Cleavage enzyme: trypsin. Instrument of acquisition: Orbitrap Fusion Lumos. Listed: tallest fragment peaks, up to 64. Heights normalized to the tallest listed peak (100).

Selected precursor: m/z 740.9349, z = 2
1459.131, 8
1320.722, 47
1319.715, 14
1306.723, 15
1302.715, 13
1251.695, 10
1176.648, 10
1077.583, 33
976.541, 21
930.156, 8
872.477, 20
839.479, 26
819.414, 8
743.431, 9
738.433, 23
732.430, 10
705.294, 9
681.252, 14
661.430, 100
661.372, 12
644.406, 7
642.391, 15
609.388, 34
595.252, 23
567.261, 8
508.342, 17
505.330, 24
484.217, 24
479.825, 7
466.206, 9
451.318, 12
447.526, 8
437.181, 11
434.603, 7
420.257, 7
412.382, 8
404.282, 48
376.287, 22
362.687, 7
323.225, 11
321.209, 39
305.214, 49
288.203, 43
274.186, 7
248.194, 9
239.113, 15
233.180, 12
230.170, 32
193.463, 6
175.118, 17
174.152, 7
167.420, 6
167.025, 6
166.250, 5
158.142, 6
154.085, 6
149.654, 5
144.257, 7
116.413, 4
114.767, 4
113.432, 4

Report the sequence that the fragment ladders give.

A neutral mass of 1479.855 Da follows from the precursor at m/z 740.9349 with charge 2+.

In the y series, reading runs from the C-terminus and begins at water plus a proton (19.018):
y1 451.318: +432.300 = K(+304.21)
y2 508.342: +57.024 = G
y3 609.388: +101.046 = T
y4 738.433: +129.045 = E
y5 839.479: +101.046 = T
y6 976.541: +137.062 = H
y7 1077.583: +101.042 = T
What is left from the last y ion to MH+: 403.28 = V with the terminal +304.21

The b-ion series, read from the N-terminus, with a start of 1.007 (one proton):
b1 404.282: +403.275 = V with the terminal +304.21
b2 505.330: +101.048 = T
b3 642.391: +137.061 = H
b4 743.431: +101.040 = T
b5 872.477: +129.046 = E
From the end of the b ladder to the whole peptide (MH+, less water): 590.37 = a gap, not read here

The spectrum is assigned to (+304.21)-VTHTETGK(+304.21), calculated mass 1479.854 Da.

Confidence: 99%
Interpreted peaks:
cleaved tag: 305.214
a1: 376.287
b1: 404.282
y1: 451.318
b2: 505.330
y2: 508.342
y3: 609.388
b3: 642.391
y4: 738.433
b4: 743.431
y5: 839.479
b5: 872.477
y6: 976.541
y7: 1077.583